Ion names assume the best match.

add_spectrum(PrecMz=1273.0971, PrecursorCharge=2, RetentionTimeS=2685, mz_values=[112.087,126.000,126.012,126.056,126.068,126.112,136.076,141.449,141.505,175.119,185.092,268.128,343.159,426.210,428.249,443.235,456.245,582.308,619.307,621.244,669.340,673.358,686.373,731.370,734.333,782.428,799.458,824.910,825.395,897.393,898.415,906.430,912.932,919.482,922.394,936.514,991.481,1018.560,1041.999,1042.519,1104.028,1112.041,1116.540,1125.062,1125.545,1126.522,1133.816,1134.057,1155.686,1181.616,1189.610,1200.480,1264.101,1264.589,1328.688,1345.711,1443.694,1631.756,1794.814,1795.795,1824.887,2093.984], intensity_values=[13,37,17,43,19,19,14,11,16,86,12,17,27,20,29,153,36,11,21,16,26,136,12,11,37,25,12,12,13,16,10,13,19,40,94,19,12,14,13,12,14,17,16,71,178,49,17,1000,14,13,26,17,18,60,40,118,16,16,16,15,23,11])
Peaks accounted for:
  112.09 imm(R-NH3)
  136.08 imm(Y)
  175.12 y1
  185.09 PS internal
  343.16 PSTG internal
  426.21 y4-NH3
  443.24 y4
  456.25 PSTGI internal
  582.31 y5-NH3
  619.31 PSTGIY internal
  621.24 b6
  669.34 y6-NH3
  673.36 y11 2+
  686.37 y6
  734.33 b7
  782.43 y7-NH3
  799.46 y7
  824.91 y14 2+
  897.39 b8
  906.43 y15 2+
  919.48 y8-NH3
  936.51 y8
  991.48 y17 2+
  1018.56 y9-NH3
  1042.00 y18 2+
  1125.06 y20-H2O 2+
  1125.55 y20-NH3 2+
  1134.06 y20 2+
  1181.62 y10-NH3
  1200.48 b11
  1264.10 precursor-H2O 2+
  1264.59 precursor-NH3 2+
  1328.69 y11-NH3
  1345.71 y11
  1443.69 y12-NH3
  1631.76 y14-NH3
  1794.81 y15-NH3
Interpretation: YDPSTGIYGMDFYVHLSRPGNR
Probability correct: 0.99
Theoretical neutral mass: 2544.1856 Da
Error: -2.3 ppm
Backbone bonds with an ion: 12 of 21
Neutral mass: 2544.180 Da
Order not fixed by the main ion series: Y1-D2, P3-S4, G9-D11, F12-V14, S17-R18, P19-N21

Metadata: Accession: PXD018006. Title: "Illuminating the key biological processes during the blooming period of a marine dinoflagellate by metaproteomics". Sample source (organism): Prorocentrum donghaiense. Conditions of this sample: material: cells (field phytoplankton); setting: coastal sea, dinoflagellate bloom area; extract: tryptic peptides, high-pH reversed-phase fraction. Digested with trypsin. Instrument = Q Exactive HF; fragmentation = HCD.